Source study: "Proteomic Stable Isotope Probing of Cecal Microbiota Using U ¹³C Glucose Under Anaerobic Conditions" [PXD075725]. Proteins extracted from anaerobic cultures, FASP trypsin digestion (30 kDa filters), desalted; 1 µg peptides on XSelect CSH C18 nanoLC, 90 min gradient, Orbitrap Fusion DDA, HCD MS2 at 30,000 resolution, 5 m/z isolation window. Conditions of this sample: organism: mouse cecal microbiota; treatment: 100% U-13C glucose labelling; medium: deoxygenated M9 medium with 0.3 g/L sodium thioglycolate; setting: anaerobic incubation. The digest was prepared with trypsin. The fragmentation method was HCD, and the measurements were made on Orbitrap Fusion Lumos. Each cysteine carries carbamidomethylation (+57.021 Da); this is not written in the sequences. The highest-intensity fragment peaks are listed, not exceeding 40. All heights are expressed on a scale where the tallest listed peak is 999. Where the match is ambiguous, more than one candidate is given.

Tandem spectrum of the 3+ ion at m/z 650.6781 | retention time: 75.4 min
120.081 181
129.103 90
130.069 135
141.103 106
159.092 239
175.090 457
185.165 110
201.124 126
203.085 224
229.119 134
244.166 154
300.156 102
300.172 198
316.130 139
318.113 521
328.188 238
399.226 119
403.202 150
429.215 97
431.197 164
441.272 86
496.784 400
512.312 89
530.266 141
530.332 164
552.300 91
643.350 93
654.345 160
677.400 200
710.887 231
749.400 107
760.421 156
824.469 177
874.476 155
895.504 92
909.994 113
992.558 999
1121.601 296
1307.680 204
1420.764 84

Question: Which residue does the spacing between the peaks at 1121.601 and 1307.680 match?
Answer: The separation is 186.079, consistent with tryptophan (W) at residue mass 186.079.

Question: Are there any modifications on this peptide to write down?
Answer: No, none.

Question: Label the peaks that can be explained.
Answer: 120.081 [imm. F] | 129.103 [y1-H2O] | 159.092 [imm. W] | 175.090 [a2] | 201.124 [internal-DL-CO] | 203.085 [b2] | 229.119 [internal-DL] | 244.166 [y2] | 300.156 [internal-ADL] | 300.172 [internal-LW] | 316.130 [internal-WE] | 318.113 [b3] | 328.188 [internal-DLV] | 399.226 [internal-ADLV] | 403.202 [a4] | 429.215 [internal-LWE] | 431.197 [b4] | 441.272 [internal-DLVL] | 496.784 [y9^2] | 530.266 [b5] | 530.332 [y5] | 552.300 [y10-H2O^2] | 643.350 [b6] | 654.345 [y11^2] | 677.400 [y6] | 710.887 [y12^2] | 760.421 [y13^2] | 824.469 [y7] | 874.476 [y15^2] | 895.504 [y8] | 909.994 [y16^2] | 992.558 [y9] | 1121.601 [y10] | 1307.680 [y11] | 1420.764 [y12]

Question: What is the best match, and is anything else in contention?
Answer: MADLVLWEPAFFGTKPK
How sure: 99%

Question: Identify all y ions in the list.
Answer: y2, y5, y6, y7, y8, y9, y10, y11, y12, y13, y15 and y16.

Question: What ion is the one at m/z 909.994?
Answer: The ion y16^2 gives the peak at m/z 909.994; it corresponds to the last 16 residues (ADLVLWEPAFFGTKPK), charge 2+.

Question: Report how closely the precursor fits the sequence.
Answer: Compared with the calculated m/z (650.6780), the error amounts to +0.2 ppm.

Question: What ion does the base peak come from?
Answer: The peak at m/z 992.558 is assigned to y9, which represents the last 9 residues (PAFFGTKPK), charge 1+.